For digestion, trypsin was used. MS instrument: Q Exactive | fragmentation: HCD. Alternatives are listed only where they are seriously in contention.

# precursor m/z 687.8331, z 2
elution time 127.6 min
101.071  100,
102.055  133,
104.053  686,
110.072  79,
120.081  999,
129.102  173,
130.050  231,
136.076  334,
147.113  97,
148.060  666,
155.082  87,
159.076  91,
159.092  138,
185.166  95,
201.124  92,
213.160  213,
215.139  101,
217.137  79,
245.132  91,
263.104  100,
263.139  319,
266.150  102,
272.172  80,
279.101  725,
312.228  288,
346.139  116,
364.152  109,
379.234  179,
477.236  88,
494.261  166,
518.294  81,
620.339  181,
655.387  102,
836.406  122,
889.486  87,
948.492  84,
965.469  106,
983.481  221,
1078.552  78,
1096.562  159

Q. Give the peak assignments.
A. 148.060 (y1 +E) | 279.101 (y2 +M) | 155.082 (b2 +GP) | 620.339 (b7) | 836.406 (b9 +DT) | 983.481 (b10 +F) | 1096.562 (b11 +L) | 130.050 (y1-H2O) | 965.469 (b10-H2O) | 1078.552 (b11-H2O) | 217.137 (int(LM-CO)) | 245.132 (int(LM)) | 266.150 (int(PPA)) | 346.139 (int(DTF-H2O)) | 364.152 (int(DTF)) | 379.234 (int(PPAI)) | 477.236 (int(IDTF)) | 494.261 (int(PPAID)) | 102.055 (immonium E) | 104.053 (immonium M) | 120.081 (immonium F)

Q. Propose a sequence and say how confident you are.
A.
1) GPSPPAIDTFLME - 0.99

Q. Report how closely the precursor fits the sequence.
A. m/z calculated: 687.8341. Resulting error: -1.5 ppm.

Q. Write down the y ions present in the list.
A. y1 and y2.